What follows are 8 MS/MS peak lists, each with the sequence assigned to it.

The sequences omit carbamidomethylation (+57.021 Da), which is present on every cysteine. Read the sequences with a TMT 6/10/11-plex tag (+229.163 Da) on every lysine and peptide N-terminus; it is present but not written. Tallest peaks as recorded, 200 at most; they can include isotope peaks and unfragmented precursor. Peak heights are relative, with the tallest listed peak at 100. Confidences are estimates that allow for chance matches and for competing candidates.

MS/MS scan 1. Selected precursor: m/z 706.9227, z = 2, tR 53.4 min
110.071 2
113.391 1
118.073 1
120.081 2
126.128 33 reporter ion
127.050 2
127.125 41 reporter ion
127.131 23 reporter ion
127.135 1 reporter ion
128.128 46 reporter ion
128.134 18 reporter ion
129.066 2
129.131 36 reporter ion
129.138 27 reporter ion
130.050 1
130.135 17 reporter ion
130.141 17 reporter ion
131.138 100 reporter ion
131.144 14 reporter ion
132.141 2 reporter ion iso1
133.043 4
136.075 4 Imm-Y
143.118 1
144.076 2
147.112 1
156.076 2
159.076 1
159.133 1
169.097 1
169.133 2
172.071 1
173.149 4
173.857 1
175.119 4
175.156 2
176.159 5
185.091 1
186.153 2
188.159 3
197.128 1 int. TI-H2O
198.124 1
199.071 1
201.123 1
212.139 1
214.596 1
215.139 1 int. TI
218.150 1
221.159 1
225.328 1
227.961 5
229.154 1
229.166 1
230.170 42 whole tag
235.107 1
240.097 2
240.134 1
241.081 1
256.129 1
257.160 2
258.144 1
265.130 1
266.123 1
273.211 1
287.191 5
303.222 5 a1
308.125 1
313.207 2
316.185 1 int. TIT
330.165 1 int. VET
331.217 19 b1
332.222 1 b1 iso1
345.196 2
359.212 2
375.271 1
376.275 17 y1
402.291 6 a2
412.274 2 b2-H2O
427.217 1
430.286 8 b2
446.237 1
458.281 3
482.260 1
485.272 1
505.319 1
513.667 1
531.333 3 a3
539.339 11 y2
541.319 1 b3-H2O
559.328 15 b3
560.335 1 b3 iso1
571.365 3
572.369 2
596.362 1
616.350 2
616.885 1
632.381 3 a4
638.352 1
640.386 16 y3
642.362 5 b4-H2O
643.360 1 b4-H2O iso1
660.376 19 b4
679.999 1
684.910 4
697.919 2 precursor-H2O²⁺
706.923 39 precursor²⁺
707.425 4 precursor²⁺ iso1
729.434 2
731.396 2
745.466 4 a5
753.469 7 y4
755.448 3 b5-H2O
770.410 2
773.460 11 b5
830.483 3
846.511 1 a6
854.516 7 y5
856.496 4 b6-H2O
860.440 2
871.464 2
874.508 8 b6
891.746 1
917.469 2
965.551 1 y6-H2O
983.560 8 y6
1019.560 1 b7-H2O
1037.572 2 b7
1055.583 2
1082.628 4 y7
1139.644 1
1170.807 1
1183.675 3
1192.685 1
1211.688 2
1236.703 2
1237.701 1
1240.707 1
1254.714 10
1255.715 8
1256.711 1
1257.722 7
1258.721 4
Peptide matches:
- TVETITYK: 99%
Theoretical neutral mass: 1411.8328 Da

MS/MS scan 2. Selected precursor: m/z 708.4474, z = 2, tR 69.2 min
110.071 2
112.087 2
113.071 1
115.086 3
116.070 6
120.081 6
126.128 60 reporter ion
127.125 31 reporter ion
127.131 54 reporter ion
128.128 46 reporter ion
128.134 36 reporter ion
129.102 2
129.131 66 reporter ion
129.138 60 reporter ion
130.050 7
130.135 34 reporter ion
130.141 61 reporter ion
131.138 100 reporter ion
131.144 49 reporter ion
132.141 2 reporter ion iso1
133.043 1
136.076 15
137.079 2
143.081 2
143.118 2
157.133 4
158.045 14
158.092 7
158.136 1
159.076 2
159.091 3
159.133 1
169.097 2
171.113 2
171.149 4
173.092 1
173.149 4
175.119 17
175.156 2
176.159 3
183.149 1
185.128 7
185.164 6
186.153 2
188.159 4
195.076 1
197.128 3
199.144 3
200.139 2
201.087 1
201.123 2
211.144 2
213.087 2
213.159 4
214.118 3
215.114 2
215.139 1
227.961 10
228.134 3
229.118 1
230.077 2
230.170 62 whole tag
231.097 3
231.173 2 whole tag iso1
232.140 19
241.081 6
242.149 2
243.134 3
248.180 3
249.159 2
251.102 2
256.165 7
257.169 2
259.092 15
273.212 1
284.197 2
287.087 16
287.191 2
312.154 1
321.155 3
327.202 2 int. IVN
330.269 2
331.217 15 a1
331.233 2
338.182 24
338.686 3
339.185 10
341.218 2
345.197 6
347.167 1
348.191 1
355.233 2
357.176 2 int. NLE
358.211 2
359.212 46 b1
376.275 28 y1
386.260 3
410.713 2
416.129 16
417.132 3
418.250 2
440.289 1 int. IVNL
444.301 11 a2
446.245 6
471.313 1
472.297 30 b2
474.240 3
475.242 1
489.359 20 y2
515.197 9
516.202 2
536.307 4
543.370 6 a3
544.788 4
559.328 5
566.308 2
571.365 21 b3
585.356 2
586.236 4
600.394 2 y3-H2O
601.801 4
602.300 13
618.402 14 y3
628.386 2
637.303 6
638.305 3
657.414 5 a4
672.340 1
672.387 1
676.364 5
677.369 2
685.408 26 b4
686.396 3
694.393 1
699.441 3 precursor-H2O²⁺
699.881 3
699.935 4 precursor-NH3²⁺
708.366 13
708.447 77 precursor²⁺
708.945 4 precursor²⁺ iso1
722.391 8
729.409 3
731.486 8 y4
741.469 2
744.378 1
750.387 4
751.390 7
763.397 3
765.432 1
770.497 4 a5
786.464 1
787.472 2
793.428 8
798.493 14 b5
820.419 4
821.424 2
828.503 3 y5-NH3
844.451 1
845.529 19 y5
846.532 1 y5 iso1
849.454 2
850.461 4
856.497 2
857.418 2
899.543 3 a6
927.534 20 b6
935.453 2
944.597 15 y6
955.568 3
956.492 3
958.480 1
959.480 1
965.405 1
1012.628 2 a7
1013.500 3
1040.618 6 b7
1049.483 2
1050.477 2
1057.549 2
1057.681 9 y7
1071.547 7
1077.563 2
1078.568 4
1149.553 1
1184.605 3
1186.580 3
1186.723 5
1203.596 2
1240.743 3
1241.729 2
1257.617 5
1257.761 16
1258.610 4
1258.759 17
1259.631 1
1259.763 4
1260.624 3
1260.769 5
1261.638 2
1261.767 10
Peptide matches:
- EIVNLELK: 99%
Theoretical neutral mass: 1414.8801 Da; Taxon: Drosophila melanogaster

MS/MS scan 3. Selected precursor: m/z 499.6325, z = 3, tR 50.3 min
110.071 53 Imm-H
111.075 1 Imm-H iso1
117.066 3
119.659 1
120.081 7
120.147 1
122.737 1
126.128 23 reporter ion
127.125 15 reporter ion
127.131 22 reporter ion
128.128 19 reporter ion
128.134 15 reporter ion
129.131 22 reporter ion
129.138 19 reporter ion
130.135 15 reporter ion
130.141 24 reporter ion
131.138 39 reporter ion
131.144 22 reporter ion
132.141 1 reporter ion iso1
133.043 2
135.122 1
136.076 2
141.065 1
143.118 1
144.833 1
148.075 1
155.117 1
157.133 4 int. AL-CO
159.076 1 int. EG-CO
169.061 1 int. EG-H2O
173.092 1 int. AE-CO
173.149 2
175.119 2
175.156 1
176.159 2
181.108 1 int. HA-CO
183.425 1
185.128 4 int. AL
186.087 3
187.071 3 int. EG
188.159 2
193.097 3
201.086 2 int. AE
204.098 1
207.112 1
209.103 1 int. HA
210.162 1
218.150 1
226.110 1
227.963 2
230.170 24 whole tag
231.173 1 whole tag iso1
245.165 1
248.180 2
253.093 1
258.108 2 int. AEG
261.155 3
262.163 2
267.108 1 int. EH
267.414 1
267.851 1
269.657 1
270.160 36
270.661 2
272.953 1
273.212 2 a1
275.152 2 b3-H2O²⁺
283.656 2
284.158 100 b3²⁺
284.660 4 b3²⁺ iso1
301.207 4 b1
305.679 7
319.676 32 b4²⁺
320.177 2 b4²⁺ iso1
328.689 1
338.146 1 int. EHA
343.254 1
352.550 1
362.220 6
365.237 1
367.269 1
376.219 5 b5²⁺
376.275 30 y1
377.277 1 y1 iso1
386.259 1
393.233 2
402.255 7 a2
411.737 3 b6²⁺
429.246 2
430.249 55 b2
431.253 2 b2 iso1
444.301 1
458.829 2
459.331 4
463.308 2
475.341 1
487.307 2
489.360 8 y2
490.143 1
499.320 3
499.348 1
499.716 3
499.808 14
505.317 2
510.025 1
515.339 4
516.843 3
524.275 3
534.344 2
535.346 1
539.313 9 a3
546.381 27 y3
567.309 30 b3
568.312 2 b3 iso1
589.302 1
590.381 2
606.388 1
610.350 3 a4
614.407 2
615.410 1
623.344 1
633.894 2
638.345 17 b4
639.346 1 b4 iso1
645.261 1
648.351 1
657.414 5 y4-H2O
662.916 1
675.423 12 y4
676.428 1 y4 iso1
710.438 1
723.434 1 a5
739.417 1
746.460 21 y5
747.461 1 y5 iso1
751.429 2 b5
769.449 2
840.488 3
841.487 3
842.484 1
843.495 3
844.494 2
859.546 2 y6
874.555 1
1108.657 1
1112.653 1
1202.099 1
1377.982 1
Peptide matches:
- AEHALAEGLK: 99%
Theoretical neutral mass: 1495.8764 Da; Taxon: Drosophila melanogaster

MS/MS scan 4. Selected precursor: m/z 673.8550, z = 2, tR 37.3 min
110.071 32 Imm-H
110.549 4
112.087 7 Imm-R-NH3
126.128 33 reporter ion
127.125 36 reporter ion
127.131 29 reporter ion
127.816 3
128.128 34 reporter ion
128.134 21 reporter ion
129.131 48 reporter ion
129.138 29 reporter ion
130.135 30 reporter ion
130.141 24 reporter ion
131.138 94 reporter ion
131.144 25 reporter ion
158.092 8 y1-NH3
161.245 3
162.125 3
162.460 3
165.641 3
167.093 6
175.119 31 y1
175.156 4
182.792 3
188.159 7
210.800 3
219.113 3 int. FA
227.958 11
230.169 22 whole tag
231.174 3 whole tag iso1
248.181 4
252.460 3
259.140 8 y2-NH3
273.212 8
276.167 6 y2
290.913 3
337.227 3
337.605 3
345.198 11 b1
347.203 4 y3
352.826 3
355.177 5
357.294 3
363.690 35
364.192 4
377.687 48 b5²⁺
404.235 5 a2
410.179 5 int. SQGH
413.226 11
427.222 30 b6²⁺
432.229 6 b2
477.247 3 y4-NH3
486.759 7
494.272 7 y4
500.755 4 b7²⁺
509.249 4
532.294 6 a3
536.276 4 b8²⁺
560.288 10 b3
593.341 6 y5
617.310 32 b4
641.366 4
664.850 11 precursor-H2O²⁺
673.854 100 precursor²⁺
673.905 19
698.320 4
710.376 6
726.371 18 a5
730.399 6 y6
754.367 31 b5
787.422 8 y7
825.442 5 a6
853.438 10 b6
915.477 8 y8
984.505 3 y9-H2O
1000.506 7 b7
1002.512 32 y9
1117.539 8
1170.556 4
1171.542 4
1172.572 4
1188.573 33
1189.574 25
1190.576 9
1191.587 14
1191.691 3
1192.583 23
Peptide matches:
- DSQGHVFATR: 99%
Theoretical neutral mass: 1345.6942 Da; Taxon: Drosophila melanogaster

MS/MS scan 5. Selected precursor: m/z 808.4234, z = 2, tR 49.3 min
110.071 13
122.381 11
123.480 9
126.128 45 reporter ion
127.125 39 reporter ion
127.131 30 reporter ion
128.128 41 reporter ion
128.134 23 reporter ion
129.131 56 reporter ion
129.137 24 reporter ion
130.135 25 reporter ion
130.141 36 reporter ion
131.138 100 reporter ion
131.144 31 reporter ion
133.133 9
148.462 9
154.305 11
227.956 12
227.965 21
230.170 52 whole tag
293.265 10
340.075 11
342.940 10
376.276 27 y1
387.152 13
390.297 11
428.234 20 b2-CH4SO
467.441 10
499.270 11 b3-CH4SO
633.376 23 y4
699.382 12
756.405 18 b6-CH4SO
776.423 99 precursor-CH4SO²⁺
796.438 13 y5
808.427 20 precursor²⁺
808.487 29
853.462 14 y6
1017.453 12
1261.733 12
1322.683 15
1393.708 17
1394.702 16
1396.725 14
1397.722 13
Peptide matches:
- M(+15.99)DASLGYGAEK: 90%
Theoretical neutral mass: 1614.8329 Da; Taxon: Drosophila melanogaster

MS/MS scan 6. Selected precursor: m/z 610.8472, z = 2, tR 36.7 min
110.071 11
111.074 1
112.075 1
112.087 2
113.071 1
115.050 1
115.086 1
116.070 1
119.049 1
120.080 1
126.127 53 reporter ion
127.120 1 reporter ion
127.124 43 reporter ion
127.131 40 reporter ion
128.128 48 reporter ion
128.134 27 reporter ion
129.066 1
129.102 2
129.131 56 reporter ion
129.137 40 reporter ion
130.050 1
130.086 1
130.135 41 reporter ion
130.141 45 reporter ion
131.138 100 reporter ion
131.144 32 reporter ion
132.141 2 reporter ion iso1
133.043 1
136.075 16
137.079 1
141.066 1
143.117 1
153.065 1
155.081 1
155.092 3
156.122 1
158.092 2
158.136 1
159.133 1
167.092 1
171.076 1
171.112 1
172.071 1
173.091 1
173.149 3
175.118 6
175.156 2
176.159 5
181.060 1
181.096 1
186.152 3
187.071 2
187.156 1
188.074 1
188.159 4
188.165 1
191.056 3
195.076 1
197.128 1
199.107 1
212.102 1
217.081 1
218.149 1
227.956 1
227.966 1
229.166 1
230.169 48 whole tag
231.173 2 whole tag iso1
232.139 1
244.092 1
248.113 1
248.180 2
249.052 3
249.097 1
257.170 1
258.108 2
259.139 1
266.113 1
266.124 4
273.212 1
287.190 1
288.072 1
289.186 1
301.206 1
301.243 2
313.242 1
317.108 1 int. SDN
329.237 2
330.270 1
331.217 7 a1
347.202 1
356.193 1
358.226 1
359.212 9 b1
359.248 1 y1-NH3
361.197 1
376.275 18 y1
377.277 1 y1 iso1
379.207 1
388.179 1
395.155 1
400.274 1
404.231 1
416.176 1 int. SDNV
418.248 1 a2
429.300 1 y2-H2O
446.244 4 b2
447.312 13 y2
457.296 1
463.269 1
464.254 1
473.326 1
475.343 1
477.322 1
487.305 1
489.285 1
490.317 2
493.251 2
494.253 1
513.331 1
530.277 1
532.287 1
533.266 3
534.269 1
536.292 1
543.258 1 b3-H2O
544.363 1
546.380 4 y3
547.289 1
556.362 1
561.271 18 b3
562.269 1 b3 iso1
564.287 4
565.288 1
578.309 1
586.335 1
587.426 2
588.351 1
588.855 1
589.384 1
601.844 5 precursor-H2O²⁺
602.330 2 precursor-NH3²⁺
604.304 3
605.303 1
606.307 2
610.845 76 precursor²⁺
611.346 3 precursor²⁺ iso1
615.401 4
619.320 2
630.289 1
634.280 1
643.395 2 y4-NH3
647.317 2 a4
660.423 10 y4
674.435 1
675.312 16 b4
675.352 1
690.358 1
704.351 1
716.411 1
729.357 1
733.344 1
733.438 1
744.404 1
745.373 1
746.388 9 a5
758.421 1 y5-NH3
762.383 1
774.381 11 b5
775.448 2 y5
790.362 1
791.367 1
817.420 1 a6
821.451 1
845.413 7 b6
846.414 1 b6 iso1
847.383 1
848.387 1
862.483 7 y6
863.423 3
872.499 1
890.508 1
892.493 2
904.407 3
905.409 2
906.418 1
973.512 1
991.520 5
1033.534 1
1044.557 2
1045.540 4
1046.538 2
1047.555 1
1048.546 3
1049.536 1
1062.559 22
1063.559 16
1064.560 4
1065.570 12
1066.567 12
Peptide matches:
- ESDNVAK: 99%
Theoretical neutral mass: 1219.6814 Da; Taxon: Drosophila melanogaster

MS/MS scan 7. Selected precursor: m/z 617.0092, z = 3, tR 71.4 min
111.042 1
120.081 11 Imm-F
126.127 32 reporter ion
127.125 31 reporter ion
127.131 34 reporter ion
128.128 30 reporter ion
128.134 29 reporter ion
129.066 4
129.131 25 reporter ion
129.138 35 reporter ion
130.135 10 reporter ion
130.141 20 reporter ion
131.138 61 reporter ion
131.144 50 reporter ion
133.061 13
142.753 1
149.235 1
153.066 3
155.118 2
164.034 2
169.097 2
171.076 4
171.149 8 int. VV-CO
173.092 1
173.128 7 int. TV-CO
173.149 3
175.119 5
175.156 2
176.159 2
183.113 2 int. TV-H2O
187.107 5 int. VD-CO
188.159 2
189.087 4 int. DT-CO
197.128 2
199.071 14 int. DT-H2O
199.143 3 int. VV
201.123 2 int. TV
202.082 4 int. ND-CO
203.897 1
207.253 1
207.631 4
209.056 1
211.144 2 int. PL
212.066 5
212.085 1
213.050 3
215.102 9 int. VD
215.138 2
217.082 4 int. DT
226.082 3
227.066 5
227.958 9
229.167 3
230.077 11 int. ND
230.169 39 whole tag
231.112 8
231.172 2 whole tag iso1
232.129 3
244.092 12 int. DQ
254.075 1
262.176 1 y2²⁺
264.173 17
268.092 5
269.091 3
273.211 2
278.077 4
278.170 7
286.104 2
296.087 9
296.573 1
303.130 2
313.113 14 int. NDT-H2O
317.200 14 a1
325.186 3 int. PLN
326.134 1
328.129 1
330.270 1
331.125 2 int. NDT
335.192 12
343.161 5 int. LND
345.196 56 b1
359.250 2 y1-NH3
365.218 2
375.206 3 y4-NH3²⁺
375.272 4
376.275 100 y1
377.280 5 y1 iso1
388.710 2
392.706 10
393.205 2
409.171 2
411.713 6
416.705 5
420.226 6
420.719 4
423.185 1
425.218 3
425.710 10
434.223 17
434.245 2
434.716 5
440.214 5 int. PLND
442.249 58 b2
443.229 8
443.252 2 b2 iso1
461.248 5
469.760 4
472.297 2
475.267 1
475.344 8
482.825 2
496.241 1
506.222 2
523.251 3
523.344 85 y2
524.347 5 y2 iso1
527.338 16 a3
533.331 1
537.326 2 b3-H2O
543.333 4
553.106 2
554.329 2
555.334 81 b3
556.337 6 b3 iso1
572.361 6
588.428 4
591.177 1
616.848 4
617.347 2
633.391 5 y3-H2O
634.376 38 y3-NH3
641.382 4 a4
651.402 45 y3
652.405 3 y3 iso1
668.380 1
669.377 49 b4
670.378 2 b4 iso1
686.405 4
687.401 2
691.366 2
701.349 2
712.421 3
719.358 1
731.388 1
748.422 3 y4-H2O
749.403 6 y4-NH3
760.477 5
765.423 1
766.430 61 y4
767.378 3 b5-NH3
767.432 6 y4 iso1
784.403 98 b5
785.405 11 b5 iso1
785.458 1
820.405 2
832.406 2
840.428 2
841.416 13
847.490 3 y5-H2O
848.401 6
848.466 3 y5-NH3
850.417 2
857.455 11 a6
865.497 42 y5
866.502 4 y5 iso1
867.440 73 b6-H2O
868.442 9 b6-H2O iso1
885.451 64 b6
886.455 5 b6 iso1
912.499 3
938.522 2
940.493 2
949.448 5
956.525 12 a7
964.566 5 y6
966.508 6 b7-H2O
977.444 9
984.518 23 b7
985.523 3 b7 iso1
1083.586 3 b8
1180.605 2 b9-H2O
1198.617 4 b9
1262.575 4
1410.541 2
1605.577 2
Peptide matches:
- DPLNDTVVDQFK: 99%
Theoretical neutral mass: 1848.0035 Da

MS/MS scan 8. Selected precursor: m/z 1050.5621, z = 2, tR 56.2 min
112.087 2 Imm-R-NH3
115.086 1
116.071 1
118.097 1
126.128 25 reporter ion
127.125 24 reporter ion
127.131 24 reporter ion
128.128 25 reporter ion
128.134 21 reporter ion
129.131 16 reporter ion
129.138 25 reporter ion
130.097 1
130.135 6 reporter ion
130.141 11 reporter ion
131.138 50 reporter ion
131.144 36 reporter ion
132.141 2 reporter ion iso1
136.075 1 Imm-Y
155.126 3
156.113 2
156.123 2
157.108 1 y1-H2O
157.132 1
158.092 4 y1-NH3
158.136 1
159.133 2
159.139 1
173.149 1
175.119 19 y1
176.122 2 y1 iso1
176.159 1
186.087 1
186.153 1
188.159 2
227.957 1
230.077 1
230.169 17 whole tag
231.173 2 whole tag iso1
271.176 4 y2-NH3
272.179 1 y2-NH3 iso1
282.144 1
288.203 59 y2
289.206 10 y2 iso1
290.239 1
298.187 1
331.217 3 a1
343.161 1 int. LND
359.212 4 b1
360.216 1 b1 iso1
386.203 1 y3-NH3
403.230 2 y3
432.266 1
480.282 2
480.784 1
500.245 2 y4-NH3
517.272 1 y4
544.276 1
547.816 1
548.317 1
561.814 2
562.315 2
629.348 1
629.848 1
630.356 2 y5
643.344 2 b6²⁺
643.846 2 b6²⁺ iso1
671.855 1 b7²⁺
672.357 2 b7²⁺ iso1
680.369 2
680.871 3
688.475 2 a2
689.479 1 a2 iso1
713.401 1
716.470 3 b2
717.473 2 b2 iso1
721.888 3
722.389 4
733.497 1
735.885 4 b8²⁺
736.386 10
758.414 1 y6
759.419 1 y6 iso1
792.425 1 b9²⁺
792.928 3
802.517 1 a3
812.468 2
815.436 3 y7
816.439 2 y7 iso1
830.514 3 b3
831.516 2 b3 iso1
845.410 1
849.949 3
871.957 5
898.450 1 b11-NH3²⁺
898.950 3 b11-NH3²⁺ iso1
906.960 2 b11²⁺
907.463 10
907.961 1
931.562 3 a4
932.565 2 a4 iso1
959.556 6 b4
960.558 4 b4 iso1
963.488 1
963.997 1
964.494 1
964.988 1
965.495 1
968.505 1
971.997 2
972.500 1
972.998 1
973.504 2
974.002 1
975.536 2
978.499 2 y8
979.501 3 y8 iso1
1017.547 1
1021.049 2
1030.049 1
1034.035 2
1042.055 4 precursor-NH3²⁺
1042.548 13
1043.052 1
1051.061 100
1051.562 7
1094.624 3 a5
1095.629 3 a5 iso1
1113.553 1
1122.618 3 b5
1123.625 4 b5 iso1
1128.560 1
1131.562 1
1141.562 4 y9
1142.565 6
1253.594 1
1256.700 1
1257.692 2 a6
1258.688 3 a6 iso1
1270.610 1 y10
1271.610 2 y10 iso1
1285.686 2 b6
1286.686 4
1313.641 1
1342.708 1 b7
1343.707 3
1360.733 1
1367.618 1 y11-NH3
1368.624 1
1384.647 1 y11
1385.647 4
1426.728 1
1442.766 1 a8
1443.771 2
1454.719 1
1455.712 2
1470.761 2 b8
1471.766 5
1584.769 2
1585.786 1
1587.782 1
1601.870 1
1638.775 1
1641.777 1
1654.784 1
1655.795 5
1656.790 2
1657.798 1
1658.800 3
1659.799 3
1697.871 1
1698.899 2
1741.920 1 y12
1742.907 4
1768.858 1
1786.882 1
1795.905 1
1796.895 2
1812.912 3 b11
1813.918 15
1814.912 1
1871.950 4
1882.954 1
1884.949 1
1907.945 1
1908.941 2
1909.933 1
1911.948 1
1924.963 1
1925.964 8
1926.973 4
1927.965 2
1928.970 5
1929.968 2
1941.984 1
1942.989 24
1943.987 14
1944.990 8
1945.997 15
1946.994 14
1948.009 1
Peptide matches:
- EKNEYYGQLNDLR: 99%
Theoretical neutral mass: 2099.1053 Da

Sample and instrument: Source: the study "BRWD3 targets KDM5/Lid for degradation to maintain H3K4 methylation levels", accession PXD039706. The material is from Drosophila melanogaster. The sample: material: embryos; time: 18-24 h after egg laying; extract: anti-HA immunoprecipitation; mixed conditions: BRWD3-HA IP and Oregon-R control IP, 3 replicates each. Peptides were generated by digestion with trypsin. Instrument used: Orbitrap Fusion. Fragmentation used: HCD.